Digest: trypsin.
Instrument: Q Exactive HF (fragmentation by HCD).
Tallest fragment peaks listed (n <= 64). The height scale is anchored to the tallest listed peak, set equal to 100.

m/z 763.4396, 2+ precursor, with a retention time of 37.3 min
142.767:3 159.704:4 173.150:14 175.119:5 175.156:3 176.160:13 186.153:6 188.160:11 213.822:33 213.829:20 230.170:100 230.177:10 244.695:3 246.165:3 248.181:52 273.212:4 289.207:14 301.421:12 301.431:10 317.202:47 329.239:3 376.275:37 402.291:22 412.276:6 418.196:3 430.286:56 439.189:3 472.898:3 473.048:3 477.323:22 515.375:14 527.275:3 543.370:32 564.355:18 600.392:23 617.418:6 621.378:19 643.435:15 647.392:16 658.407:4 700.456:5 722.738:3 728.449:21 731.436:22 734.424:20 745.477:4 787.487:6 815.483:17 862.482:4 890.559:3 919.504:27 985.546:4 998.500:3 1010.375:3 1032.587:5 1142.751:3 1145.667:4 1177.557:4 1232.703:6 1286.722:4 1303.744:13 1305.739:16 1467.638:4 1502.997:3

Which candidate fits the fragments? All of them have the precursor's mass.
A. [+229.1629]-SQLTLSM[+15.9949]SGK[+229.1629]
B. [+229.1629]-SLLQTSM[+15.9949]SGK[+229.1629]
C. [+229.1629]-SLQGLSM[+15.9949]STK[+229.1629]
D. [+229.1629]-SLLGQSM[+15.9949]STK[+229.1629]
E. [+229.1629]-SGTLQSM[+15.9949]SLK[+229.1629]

D, sequence [+229.1629]-SLLGQSM[+15.9949]STK[+229.1629]. b and y ions with a match: 2 for A, 4 for B, 7 for C, 9 for D and 2 for E.

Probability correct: 99%
Annotated peaks: 376.275 y1+ +K[+229.1629] | 477.323 y2+ +T | 564.355 y3+ +S | 317.202 b1+ +[+229.1629]-S | 430.286 b2+ +L | 543.370 b3+ +L | 600.392 b4+ +G | 728.449 b5+ +Q | 815.483 b6+ +S | 647.392 y4-CH4SO+ | 734.424 y5-CH4SO+ | 862.482 y6-CH4SO+ | 919.504 y7-CH4SO+ | 1032.587 y8-CH4SO+ | 1145.667 y9-CH4SO+ | 412.276 b2-H2O+ | 985.546 b8-CH4SO+ | 289.207 a1+ | 402.291 a2+ | 515.375 a3+ | 700.456 a5+ | 787.487 a6+ | 731.436 precursor-CH4SO++ | 230.170 cleaved tag